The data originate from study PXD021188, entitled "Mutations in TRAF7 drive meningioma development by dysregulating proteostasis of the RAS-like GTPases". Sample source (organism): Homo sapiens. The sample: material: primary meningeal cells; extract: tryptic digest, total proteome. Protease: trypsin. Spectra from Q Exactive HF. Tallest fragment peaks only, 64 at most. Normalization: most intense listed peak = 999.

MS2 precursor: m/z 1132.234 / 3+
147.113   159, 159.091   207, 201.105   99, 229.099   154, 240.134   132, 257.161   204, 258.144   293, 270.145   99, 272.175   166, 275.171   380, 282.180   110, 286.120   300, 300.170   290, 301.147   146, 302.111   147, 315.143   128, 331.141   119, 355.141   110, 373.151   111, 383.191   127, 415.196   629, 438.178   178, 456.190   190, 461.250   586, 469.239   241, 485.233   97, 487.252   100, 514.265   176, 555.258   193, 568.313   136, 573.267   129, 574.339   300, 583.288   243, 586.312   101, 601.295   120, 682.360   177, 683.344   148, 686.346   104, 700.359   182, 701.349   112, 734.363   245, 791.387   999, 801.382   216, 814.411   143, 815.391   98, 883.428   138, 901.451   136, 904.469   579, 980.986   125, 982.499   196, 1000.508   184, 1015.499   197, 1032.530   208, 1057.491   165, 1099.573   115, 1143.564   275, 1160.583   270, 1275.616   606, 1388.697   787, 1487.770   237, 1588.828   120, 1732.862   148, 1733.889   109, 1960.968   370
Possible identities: {"IWDVSVNSVVSTFPMGSTVLDQQLGC(+57.02)LWQK": "99%"}
Calculated monoisotopic mass: 3393.6737 Da
Explained intensity: 81%
Source protein: WD repeat-containing protein 1 (WDR1, O75083)
Precursor neutral mass: 3393.680 Da
Order taken from the database: I1-W2, S11-F13, P14-M15, G16-S17
Peaks accounted for: 147.113 y1; 275.171 y2; 461.250 y3; 574.339 y4; 734.363 y5; 791.387 y6; 904.469 y7; 1032.530 y8; 1160.583 y9; 1275.616 y10; 1388.697 y11; 1487.770 y12; 1588.828 y13; 1732.862 y15; 1960.968 y17; 980.986 y17++; 300.170 b2; 415.196 b3; 514.265 b4; 601.295 b5; 700.359 b6; 814.411 b7; 901.451 b8; 1000.508 b9; 1099.573 b10; 257.161 y2-H2O; 258.144 y2-NH3; 1015.499 y8-NH3; 1143.564 y9-NH3; 686.346 y11-NH3++; 583.288 b5-H2O; 682.360 b6-H2O; 883.428 b8-H2O; 982.499 b9-H2O; 272.175 a2; 201.105 internal PM-CO; 229.099 internal PM; 286.120 internal PMG; 302.111 internal WD; 315.143 internal WQ; 331.141 internal LGC(+57.02); 373.151 internal PMGS; 485.233 internal LDQQ; 573.267 internal PMGSTV; 159.091 imm. W